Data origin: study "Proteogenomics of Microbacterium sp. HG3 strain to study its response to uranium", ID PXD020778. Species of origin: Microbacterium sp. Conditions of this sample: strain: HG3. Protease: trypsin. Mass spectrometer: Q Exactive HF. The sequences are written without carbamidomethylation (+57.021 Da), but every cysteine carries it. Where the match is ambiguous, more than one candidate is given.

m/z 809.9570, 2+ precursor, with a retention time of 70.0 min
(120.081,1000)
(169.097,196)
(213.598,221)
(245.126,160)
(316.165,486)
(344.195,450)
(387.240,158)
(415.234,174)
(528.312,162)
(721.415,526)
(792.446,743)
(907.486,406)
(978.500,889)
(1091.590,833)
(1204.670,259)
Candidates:
1. APFVLLADAPVGHVGR 0.99
Formula: C75H119N21O19
Calculated monoisotopic mass: 1617.8991 Da
Precursor mass error: +0.2 ppm
Bonds covered: 8 of 15
Order taken from the database: A1-P2, P10-R16
Fragment ions: 721.415 [y7], 792.446 [y8], 907.486 [y9], 978.500 [y10], 1091.590 [y11], 1204.670 [y12], 169.097 [b2], 316.165 [b3], 415.234 [b4], 528.312 [b5], 387.240 [a4], 245.126 [internal PF], 344.195 [internal PFV], 120.081 [imm(F)]